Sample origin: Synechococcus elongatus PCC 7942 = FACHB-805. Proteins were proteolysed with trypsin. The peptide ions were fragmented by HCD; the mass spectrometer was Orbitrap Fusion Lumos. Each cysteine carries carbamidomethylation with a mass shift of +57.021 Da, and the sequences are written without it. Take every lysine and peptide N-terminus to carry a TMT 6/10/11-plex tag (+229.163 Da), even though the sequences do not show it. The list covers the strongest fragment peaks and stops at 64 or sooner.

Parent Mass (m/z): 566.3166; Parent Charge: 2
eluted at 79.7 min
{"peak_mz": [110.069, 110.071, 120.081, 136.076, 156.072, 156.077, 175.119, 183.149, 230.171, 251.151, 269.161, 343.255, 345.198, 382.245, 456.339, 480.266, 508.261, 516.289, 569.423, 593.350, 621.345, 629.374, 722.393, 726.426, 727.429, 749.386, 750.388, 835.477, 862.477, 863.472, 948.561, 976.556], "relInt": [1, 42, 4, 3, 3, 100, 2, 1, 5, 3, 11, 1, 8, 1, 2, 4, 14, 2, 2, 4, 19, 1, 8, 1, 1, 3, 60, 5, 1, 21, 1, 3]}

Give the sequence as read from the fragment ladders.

Given a precursor m/z of 566.3166 and a charge of 2+, the neutral mass equals 1130.619 Da.

y ladder, starting at 19.018 for water plus a proton, read from the C-terminus:
y1 156.077: +137.059 = H
y2 269.161: +113.084 = L/I
y3 382.245: +113.084 = L/I
What remains between the final y ion and the whole peptide (MH+)? 749.38 = a gap (residues unknown)

b series, N-terminal residue first, counted from a proton (1.007):
b1 345.198: +344.191 = D with the terminal +229.16
b2 508.261: +163.063 = Y
b3 621.345: +113.084 = L/I
b4 750.388: +129.043 = E
b5 863.472: +113.084 = L/I
b6 976.556: +113.084 = L/I
MH+ - H2O - last b ion: 137.06 = H

The matched peptide reads DYLELLH and has a calculated mass of 1130.617 Da. The steps do not tell L from I, so the letters chosen there are not shown by the ladders.

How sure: near certain, 99%
Marked peaks:
m/z 110.071: imm(H)
m/z 136.076: imm(Y)
m/z 156.077: y1
m/z 230.171: cleaved tag
m/z 251.151: y2-H2O
m/z 269.161: y2
m/z 345.198: b1
m/z 382.245: y3
m/z 480.266: a2
m/z 508.261: b2
m/z 593.350: a3
m/z 621.345: b3
m/z 722.393: a4
m/z 750.388: b4
m/z 835.477: a5
m/z 863.472: b5
m/z 948.561: a6
m/z 976.556: b6